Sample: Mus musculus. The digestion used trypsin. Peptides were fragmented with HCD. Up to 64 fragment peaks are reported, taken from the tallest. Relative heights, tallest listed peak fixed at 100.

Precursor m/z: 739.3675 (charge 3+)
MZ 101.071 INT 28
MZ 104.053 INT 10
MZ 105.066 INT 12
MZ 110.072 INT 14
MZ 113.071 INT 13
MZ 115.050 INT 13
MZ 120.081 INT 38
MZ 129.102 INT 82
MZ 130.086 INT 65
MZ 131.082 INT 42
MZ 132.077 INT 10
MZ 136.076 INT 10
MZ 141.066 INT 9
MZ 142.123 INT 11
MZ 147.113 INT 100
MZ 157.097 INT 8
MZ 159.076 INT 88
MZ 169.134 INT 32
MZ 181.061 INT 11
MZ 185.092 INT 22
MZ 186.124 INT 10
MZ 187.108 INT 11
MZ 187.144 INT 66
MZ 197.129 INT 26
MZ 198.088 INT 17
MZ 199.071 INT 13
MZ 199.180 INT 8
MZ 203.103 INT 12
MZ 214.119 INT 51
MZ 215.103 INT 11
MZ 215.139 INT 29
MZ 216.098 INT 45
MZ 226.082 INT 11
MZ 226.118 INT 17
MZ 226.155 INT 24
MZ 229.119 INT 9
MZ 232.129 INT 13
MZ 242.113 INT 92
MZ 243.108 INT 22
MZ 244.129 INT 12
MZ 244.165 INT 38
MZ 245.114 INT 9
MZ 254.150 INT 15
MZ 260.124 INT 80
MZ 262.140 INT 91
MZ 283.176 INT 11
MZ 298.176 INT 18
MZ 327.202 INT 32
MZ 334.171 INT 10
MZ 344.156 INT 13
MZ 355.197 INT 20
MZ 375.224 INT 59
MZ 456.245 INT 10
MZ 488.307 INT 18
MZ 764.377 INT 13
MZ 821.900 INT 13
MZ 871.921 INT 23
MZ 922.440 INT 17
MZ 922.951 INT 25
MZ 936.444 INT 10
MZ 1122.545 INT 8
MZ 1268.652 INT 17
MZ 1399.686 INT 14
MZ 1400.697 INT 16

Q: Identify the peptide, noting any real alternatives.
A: TGTLTTNQMSVC(cam)RMFILDK
Probability correct: 99%
Other candidates: none

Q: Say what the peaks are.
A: y1 +K = 147.113, y2 +D = 262.140, y3 +L = 375.224, y4 +I = 488.307, y10 = 1268.652, y11 +M = 1399.686, y12^2+ +Q = 764.377, y14^2+ +TN = 871.921, y15^2+ +T = 922.440, b2 +TG = 159.076, b3 +T = 260.124, y1-18 = 129.102, y1-17 = 130.086, y2-18 = 244.129, y2-17 = 245.114, b2-18 = 141.066, b3-18 = 242.113, b4-18 = 355.197, b5-18 = 456.245, a2 = 131.082, a3 = 232.129, int(TT-18) = 185.092, int(SV) = 187.108, int(TL-28) = 187.144, int(TL-18) = 197.129, int(TN-18) = 198.088, int(TT) = 203.103, int(TL) = 215.139, int(TN) = 216.098, int(LD) = 229.119, int(NQ) = 243.108, int(TNQ) = 344.156, imm. Q = 101.071, imm. M = 104.053, imm. F = 120.081, y11 iso1 = 1400.697

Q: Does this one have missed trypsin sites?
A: 1 (after R13).

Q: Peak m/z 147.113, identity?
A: The ion observed at m/z 147.113 is y1. It represents the last residue (K), charge 1+.

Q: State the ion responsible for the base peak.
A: Assignment for m/z 147.113: y1, i.e. the last residue (K), charge 1+.

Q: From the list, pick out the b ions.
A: b2 and b3.